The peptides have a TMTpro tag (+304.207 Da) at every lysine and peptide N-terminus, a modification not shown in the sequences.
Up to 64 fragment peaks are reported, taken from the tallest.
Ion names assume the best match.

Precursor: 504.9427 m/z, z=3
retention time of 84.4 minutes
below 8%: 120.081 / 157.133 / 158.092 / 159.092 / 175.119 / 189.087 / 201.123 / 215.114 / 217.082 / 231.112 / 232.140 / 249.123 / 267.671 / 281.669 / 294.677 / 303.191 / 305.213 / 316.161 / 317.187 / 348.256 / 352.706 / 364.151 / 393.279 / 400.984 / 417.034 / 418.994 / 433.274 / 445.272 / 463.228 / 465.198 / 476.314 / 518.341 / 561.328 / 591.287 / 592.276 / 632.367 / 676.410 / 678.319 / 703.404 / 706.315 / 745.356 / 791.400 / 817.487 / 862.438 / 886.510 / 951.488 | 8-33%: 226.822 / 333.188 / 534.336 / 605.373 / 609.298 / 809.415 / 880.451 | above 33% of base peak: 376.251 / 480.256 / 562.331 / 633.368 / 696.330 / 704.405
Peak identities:
  175.119 y1
  232.140 y2
  333.188 y3
  480.256 y4
  609.298 y5
  696.330 y6
  809.415 y7
  880.451 y8
  951.488 y9
  376.251 b1
  562.331 b2
  633.368 b3
  704.405 b4
  817.487 b5
  158.092 y1-NH3
  215.114 y2-NH3
  316.161 y3-NH3
  463.228 y4-NH3
  591.287 y5-H2O
  592.276 y5-NH3
  678.319 y6-H2O
  791.400 y7-H2O
  862.438 y8-H2O
  886.510 b6-H2O
  348.256 a1
  534.336 a2
  605.373 a3
  676.410 a4
  189.087 int(SE-CO)
  201.123 int(LS)
  217.082 int(SE)
  231.112 int(FT-H2O)
  249.123 int(FT)
  364.151 int(SEF)
  465.198 int(SEFT)
  120.081 imm(F)
  159.092 imm(W)
  305.213 intact tag
Rank 1: AWAALSEFTGR
Est. probability: 99%
Elemental formula: C63[13C]7H106N16[15N]2O19
Calculated mass: 1511.8057 Da
Explained intensity: 89%
Precursor neutral mass: 1511.806 Da
Residues whose order the peaks leave open: none

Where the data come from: The enzyme used for digestion was trypsin. Spectra were acquired on Orbitrap Fusion Lumos.